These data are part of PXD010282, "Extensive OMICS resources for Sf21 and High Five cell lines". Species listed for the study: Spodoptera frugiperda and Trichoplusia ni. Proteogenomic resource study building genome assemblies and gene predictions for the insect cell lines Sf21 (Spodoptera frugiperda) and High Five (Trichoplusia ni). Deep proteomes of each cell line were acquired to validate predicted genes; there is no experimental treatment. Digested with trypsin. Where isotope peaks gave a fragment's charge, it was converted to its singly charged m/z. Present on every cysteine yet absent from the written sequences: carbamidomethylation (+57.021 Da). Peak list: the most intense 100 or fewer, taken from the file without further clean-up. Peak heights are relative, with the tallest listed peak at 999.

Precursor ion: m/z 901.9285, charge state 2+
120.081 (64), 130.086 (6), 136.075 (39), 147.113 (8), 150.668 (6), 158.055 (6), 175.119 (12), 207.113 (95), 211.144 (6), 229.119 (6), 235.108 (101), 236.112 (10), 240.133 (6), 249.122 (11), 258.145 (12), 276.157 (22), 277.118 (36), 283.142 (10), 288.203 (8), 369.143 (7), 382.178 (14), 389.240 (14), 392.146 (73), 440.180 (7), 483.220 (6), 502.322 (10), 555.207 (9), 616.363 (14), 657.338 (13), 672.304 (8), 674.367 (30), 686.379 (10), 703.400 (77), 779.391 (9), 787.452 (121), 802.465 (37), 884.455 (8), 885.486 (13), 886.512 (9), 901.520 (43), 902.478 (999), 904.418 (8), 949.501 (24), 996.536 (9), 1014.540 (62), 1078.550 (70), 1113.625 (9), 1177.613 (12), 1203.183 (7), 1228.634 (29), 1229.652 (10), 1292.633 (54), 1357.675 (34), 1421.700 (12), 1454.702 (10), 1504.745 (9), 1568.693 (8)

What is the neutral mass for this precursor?
Result 1801.842 Da; calc: (m/z − 1.00728) × 2.

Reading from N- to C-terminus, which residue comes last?
Lysine, symbol K.

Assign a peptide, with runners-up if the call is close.
AYFEDVEM(ox)VSNLLEK
Probability correct: 99%

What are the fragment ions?
120.08 = immonium F, 130.09 = y1-NH3, 136.08 = immonium Y, 147.11 = y1, 207.11 = a2, 229.12 = internal-VE, 235.11 = b2, 236.11 = b2 M+1, 249.12 = internal-FE-CO, 258.15 = y2-H2O, 276.16 = y2, 277.12 = internal-FE, 382.18 = b3, 389.24 = y3, 392.15 = internal-FED, 440.18 = internal-YFE, 502.32 = y4, 555.21 = internal-YFED, 616.36 = y5, 686.38 = y6-NH3, 703.40 = y6, 802.47 = y7, 949.50 = y8, 1078.55 = y9, 1177.61 = y10, 1292.63 = y11, 1421.70 = y12, 1504.75 = y13-CH4SO

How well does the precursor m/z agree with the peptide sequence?
Error -1.1 ppm vs. calculated m/z 901.9295.